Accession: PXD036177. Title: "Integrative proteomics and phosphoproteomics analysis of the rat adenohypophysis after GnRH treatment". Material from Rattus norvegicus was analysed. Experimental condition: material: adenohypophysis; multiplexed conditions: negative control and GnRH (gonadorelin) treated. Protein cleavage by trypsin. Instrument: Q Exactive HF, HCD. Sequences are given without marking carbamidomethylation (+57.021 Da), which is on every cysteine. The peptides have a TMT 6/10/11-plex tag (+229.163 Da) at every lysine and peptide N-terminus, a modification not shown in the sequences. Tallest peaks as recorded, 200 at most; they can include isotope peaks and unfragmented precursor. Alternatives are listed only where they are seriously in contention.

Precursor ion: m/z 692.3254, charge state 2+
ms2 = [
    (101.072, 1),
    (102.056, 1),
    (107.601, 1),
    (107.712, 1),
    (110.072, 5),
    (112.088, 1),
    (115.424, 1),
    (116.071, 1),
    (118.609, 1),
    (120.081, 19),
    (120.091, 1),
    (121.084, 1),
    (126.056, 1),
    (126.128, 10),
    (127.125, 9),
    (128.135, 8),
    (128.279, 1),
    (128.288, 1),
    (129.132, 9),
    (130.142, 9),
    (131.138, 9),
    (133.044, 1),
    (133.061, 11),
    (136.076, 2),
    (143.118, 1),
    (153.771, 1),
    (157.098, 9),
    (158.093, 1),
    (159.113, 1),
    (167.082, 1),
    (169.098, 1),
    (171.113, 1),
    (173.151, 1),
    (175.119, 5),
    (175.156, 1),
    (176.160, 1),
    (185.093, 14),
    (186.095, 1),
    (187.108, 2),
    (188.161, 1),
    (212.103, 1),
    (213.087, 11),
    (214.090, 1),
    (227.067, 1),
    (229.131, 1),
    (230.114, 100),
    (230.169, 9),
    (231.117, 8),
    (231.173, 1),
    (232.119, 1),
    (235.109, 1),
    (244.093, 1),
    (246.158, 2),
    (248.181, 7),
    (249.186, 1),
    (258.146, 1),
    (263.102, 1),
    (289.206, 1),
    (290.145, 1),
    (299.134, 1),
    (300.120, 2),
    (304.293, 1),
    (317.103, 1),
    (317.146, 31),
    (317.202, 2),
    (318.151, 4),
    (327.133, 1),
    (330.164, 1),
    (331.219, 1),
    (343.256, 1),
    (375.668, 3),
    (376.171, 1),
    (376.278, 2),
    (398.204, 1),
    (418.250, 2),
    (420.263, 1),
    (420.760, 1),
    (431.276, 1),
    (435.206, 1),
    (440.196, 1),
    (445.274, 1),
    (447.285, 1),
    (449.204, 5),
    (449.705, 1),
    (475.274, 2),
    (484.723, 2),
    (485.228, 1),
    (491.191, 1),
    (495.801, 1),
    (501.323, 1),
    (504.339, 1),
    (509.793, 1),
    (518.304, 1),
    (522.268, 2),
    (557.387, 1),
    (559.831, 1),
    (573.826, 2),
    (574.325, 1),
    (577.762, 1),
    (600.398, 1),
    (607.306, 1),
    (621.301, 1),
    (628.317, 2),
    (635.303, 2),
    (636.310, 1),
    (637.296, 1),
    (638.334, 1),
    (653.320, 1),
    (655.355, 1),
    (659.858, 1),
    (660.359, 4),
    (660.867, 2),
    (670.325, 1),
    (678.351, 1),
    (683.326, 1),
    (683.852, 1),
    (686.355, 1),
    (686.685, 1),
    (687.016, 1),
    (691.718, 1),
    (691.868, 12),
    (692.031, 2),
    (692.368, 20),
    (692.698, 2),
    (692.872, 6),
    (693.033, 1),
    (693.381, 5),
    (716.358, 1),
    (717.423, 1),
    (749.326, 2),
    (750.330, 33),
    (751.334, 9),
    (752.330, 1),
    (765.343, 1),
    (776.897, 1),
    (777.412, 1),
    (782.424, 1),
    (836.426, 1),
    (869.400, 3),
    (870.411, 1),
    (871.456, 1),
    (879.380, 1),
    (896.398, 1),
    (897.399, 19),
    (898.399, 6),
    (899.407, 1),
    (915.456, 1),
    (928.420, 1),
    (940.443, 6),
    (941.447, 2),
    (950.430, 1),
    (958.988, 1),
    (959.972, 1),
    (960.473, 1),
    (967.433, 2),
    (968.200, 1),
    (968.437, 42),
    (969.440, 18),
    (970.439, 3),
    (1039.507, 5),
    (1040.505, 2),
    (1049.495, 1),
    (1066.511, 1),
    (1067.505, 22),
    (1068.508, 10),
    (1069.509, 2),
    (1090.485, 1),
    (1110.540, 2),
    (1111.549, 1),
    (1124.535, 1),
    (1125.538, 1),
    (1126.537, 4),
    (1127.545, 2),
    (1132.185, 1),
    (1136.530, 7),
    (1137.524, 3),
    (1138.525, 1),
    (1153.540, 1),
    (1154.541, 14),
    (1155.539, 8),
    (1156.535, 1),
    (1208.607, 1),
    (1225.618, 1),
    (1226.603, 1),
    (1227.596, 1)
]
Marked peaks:
120.081 → F immonium
121.084 → F immonium 13C
126.128 → reporter ion
127.125 → reporter ion
128.135 → reporter ion
129.132 → reporter ion
130.142 → reporter ion
131.138 → reporter ion
133.044 → C(cam) immonium
133.061 → y_1
143.118 → internal AV-28
157.098 → internal SP-28
159.113 → internal VS-28
167.082 → internal SP-18
169.098 → internal VS-18
171.113 → internal AV
185.093 → internal SP
186.095 → internal SP 13C
187.108 → internal VS
212.103 → y_2-18
213.087 → y_2-17
214.090 → y_2-17 13C
230.114 → y_2
230.169 → tag ion
231.117 → y_2 13C
231.173 → tag ion 13C
232.119 → y_2 13C2
235.109 → internal DF-28
258.146 → internal AVS
263.102 → internal DF
289.206 → a_1
299.134 → y_3-18
300.120 → y_3-17
317.146 → y_3
317.202 → b_1
318.151 → y_3 13C
398.204 → y_4-18
418.250 → b_2
475.274 → b_3
607.306 → a_4
635.303 → b_4
636.310 → b_4 13C
683.326 → p-18^2
750.330 → b_5
751.334 → b_5 13C
869.400 → a_6
879.380 → b_6-18
897.399 → b_6
898.399 → b_6 13C
899.407 → b_6 13C2
940.443 → a_7
941.447 → a_7 13C
950.430 → b_7-18
968.437 → b_7
969.440 → b_7 13C
970.439 → b_7 13C2
1039.507 → a_8
1040.505 → a_8 13C
1049.495 → b_8-18
1067.505 → b_8
1068.508 → b_8 13C
1069.509 → b_8 13C2
1126.537 → a_9
1127.545 → a_9 13C
1136.530 → b_9-18
1137.524 → b_9-18 13C
1138.525 → b_9-18 13C2
1154.541 → b_9
1155.539 → b_9 13C
1156.535 → b_9 13C2
Candidate peptides: {"STGCDFAVSPN": "99%"}
Mods: only the fixed ones | Theoretical neutral mass: 1382.6339 Da | Intensity explained: 75% | Backbone bonds with an ion: 10 of 10 | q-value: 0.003 | Source protein: Succinyl-CoA:3-ketoacid coenzyme A transferase 1, mitochondrial (Oxct1, B2GV06) | Protein positions: 501-511 | Species: Rattus norvegicus | Neutral mass: 1382.636 Da | Termini: one end was not made by the enzyme | Stretches of unproven order: none